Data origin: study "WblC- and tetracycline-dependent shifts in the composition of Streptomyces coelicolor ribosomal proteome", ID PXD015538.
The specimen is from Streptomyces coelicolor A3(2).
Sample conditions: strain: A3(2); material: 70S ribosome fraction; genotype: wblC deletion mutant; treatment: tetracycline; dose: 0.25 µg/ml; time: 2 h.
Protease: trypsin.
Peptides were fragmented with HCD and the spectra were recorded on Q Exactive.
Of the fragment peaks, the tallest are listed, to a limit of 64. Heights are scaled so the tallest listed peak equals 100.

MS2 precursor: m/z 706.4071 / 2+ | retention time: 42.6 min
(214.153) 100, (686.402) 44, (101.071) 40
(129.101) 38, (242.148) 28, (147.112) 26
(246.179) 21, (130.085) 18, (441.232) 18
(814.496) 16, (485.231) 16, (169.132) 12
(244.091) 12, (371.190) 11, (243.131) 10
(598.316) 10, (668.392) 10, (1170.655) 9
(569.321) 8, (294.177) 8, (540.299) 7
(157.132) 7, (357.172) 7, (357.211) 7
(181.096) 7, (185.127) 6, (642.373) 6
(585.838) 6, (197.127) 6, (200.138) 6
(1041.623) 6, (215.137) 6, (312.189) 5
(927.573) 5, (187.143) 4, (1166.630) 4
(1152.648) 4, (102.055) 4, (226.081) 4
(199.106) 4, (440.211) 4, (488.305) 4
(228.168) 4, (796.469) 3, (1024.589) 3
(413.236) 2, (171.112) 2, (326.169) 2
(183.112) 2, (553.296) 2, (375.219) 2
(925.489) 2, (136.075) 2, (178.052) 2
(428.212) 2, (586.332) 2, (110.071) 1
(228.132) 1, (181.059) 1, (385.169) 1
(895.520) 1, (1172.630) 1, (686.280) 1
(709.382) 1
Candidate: [+57.0215]-ALENIKPTLEVK
Reliability: high, 90%
Also possible: none
Modified residues: carbamidomethylation on the N-terminus
Molecular formula: C63H110N16O20
Calculated monoisotopic mass: 1410.8082 Da
Explained intensity: 89%
Bond coverage: 10 of 11
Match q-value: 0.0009
Measured neutral mass: 1410.800 Da
Ion assignments:
| m/z | ion |
|---|---|
| 147.112 | y1 |
| 246.179 | y2 |
| 375.219 | y3 |
| 488.305 | y4 |
| 686.402 | y6 |
| 814.496 | y7 |
| 927.573 | y8 |
| 1041.623 | y9 |
| 1170.655 | y10 |
| 585.838 | y10++ |
| 642.373 | y11++ |
| 242.148 | b2 |
| 371.190 | b3 |
| 485.231 | b4 |
| 598.316 | b5 |
| 1166.630 | b10 |
| 129.101 | y1-H2O |
| 130.085 | y1-NH3 |
| 228.168 | y2-H2O |
| 357.211 | y3-H2O |
| 668.392 | y6-H2O |
| 1024.589 | y9-NH3 |
| 1152.648 | y10-H2O |
| 709.382 | b6-NH3 |
| 101.071 | a1 |
| 214.153 | a2 |
| 171.112 | int. PT-CO |
| 181.096 | int. PT-H2O |
| 187.143 | int. TL-CO |
| 197.127 | int. TL-H2O |
| 199.106 | int. PT |
| 200.138 | int. NI-CO |
| 215.137 | int. TL |
| 226.081 | int. EN-H2O |
| 228.132 | int. NI |
| 243.131 | int. LE |
| 244.091 | int. EN |
| 294.177 | int. PTL-H2O |
| 312.189 | int. PTL |
| 357.172 | int. LEN |
| 441.232 | int. PTLE |
| 540.299 | int. PTLEV |
| 102.055 | immonium E |